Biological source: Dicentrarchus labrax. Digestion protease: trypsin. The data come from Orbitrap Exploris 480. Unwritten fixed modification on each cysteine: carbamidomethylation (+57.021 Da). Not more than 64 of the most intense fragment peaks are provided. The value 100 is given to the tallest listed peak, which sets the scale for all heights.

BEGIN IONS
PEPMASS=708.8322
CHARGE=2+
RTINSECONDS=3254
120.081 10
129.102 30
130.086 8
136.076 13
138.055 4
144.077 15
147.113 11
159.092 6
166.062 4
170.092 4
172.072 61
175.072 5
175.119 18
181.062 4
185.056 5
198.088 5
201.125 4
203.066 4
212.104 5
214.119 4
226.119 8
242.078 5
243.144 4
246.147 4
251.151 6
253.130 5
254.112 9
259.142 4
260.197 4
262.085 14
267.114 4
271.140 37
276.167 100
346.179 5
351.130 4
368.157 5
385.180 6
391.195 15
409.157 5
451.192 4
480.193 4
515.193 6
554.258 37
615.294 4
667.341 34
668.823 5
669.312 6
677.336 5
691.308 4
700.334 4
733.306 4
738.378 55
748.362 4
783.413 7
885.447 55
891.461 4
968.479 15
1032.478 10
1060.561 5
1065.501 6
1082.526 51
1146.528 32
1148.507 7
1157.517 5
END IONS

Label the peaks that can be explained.
y(1) = 175.119, y(2) = 276.167, y(3) = 391.195, y(4) = 554.258, y(5) = 667.341, y(6) = 738.378, y(7) = 885.447, y(8) = 1032.478, y(9) = 1146.528, b(2) = 172.072, b(3) = 271.140, b(4) = 385.180, y(2)-17 = 259.142, y(8)-64 = 968.479, y(9)-64 = 1082.526, b(3)-18 = 253.130, b(3)-17 = 254.112, b(4)-17 = 368.157, b(5)-17 = 515.193, b(6)-64 = 615.294, a(2) = 144.077, a(3) = 243.144, internal-VN = 214.119, internal-NM[Oxidation] = 262.085, internal-NM[Oxidation]F = 409.157, internal-NM[Oxidation]FA = 480.193, F immonium = 120.081, Y immonium = 136.076

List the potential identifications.
NGVNM[Oxidation]FAIYDTR - 99%